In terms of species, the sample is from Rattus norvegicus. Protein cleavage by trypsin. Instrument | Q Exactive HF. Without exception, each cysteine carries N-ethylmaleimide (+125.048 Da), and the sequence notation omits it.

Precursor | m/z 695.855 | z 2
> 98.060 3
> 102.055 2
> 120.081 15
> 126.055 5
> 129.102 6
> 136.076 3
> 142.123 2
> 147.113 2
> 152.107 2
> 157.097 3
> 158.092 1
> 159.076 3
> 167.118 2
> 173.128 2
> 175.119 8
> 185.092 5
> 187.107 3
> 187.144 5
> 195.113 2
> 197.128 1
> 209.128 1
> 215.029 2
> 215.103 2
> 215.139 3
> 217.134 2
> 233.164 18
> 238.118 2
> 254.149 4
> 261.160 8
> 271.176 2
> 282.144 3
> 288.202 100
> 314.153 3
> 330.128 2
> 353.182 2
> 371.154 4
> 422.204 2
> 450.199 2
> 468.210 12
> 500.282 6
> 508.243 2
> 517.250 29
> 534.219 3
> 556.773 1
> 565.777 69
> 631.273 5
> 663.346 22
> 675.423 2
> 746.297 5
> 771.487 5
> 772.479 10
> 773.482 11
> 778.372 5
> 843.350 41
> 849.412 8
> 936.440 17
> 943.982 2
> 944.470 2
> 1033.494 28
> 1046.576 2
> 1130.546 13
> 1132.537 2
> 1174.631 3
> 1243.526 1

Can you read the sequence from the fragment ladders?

The precursor's neutral mass is 1389.695 Da, given m/z 695.855 and charge 2+.

y series from the C-terminal end, starting value H2O + H+ (19.018):
y1 175.119: +156.101 = R
y2 288.202: +113.083 = L/I
y4 500.282: +212.080 = a mass that would fit D + P
y5 663.346: +163.064 = Y
y6 778.372: +115.026 = D
y7 849.412: +71.040 = A
y8 936.440: +87.028 = S
y9 1033.494: +97.054 = P
y10 1130.546: +97.052 = P
Between the last y ion and the whole peptide (MH+): 260.16 = a mass that would fit F + L/I

That gives (260.16 Da)PPSADY(212.080 Da)LR; these steps do not settle the rest. Leu and Ile weigh the same, so both are written L.

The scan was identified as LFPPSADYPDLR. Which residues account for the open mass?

Gap 260.16 -> LF (260.152)
Gap 212.080 -> PD (212.080)
Peptide mass: 1389.693 Da (calculated).

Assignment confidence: 0.99
Explained peaks: 120.081 (immonium F), 136.076 (immonium Y), 157.097 (int PS-CO), 158.092 (y1-NH3), 159.076 (int SA), 167.118 (int PP-CO), 175.119 (y1), 185.092 (int PS), 195.113 (int PP), 233.164 (a2), 261.160 (b2), 271.176 (y2-NH3), 282.144 (int PPS), 288.202 (y2), 353.182 (int PPSA), 371.154 (int PSAD), 468.210 (int PPSAD), 500.282 (y4), 508.243 (y9-H2O++), 517.250 (y9++), 534.219 (int PSADY), 556.773 (y10-H2O++), 565.777 (y10++), 631.273 (int PPSADY), 663.346 (y5), 778.372 (y6), 849.412 (y7), 936.440 (y8), 1033.494 (y9), 1130.546 (y10)